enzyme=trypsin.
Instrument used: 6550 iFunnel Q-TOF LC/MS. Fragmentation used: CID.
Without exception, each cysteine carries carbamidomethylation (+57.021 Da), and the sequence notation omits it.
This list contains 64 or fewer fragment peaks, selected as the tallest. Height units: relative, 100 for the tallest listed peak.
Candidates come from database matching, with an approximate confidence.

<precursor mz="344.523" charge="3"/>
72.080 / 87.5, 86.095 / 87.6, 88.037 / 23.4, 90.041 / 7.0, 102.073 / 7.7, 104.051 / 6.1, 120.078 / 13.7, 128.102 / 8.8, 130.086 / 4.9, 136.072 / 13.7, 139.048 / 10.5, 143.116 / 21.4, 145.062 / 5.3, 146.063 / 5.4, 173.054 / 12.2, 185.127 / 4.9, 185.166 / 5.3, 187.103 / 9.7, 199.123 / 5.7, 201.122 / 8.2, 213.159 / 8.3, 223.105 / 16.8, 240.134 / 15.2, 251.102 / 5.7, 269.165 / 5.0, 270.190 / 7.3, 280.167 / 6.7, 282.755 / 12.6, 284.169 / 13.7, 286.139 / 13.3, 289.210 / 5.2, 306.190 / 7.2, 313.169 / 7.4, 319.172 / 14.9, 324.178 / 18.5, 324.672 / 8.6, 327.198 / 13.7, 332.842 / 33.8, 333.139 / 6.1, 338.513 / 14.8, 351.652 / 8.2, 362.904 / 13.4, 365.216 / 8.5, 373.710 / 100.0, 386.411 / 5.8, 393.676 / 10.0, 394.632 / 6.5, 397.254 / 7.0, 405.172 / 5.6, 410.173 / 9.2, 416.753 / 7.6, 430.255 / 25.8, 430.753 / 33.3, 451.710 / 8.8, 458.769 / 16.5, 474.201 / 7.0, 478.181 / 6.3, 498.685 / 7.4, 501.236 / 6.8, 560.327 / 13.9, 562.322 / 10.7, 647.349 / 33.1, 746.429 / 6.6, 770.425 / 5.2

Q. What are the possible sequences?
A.
* DGIVSYLHK: 0.99

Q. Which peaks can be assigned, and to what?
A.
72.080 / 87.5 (immonium V), 86.095 / 87.6 (immonium L/I), 88.037 / 23.4 (?), 90.041 / 7.0 (?), 102.073 / 7.7 (?), 104.051 / 6.1 (?), 120.078 / 13.7 (?), 128.102 / 8.8 (?), 130.086 / 4.9 (y1-NH3), 136.072 / 13.7 (?), 139.048 / 10.5 (?), 143.116 / 21.4 (?), 145.062 / 5.3 (a2), 146.063 / 5.4 (?), 173.054 / 12.2 (b2), 185.127 / 4.9 (?), 185.166 / 5.3 (IV-CO internal), 187.103 / 9.7 (?), 199.123 / 5.7 (?), 201.122 / 8.2 (?), 213.159 / 8.3 (IV internal), 223.105 / 16.8 (SY-CO internal), 240.134 / 15.2 (?), 251.102 / 5.7 (SY internal), 269.165 / 5.0 (?), 270.190 / 7.3 (?), 280.167 / 6.7 (?), 282.755 / 12.6 (?), 284.169 / 13.7 (y2), 286.139 / 13.3 (b3), 289.210 / 5.2 (?), 306.190 / 7.2 (?), 313.169 / 7.4 (?), 319.172 / 14.9 (?), 324.178 / 18.5 (y5++), 324.672 / 8.6 (?), 327.198 / 13.7 (?), 332.842 / 33.8 (?), 333.139 / 6.1 (?), 338.513 / 14.8 (precursor-H2O+++), 351.652 / 8.2 (?), 362.904 / 13.4 (?), 365.216 / 8.5 (?), 373.710 / 100.0 (y6++), 386.411 / 5.8 (?), 393.676 / 10.0 (?), 394.632 / 6.5 (?), 397.254 / 7.0 (y3), 405.172 / 5.6 (?), 410.173 / 9.2 (?), 416.753 / 7.6 (?), 430.255 / 25.8 (y7++), 430.753 / 33.3 (?), 451.710 / 8.8 (?), 458.769 / 16.5 (y8++), 474.201 / 7.0 (?), 478.181 / 6.3 (?), 498.685 / 7.4 (?), 501.236 / 6.8 (?), 560.327 / 13.9 (y4), 562.322 / 10.7 (?), 647.349 / 33.1 (y5), 746.429 / 6.6 (y6), 770.425 / 5.2 (?)

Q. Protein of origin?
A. Aspartyl aminopeptidase (L484_002684, W9S8L4, Morus notabilis), residues 161 to 169.

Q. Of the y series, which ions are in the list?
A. y2, y3, y4, y5, y6, y7 and y8.

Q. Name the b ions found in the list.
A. b2 and b3.

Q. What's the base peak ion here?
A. The peak at m/z 373.710 is y6++: the last 6 residues (VSYLHK), charge 2+.